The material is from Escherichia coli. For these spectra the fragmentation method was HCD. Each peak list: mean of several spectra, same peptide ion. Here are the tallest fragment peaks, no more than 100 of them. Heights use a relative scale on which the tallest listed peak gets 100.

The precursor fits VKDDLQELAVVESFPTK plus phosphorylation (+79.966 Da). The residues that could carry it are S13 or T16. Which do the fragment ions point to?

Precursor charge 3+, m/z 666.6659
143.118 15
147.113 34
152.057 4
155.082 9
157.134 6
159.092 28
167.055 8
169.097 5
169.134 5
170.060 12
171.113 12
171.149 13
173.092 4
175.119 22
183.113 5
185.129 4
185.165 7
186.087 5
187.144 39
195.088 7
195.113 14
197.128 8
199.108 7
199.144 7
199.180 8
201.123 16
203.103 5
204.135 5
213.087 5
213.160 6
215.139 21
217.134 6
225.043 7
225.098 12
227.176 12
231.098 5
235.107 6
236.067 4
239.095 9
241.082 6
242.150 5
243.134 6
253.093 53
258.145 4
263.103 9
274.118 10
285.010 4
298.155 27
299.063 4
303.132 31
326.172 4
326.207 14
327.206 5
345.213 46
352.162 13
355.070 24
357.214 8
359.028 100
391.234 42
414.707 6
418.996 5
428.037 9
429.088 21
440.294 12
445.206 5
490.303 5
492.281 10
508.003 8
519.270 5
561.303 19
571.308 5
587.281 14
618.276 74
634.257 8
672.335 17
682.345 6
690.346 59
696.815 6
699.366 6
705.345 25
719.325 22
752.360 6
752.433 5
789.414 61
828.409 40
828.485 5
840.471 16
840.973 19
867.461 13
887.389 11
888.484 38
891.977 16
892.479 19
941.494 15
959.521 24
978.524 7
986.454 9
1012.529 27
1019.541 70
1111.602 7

Supporting ion data: y3 at 345.213 and y4 at 492.281. Fit: S13, not T16. The modified site is S13, giving VKDDLQELAVVES[+79.9663]FPTK.

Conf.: 99%
Peak labels:
| m/z | ion |
|---|---|
| 147.113 | y1 |
| 326.172 | b3-NH3 |
| 327.206 | y3-H2O |
| 345.213 | y3 |
| 414.707 | b7^2 |
| 492.281 | y4 |
| 561.303 | y5-H3PO4 |
| 571.308 | b5 |
| 682.345 | b6-NH3 |
| 690.346 | y6-H3PO4 |
| 699.366 | b6 |
| 705.345 | y12-H2O^2 |
| 789.414 | y7-H3PO4 |
| 828.409 | b7 |
| 887.389 | y7 |
| 888.484 | y8-H3PO4 |
| 941.494 | b8 |
| 959.521 | y9-H3PO4 |
| 986.454 | y8 |
| 1012.529 | b9 |
| 1111.602 | b10 |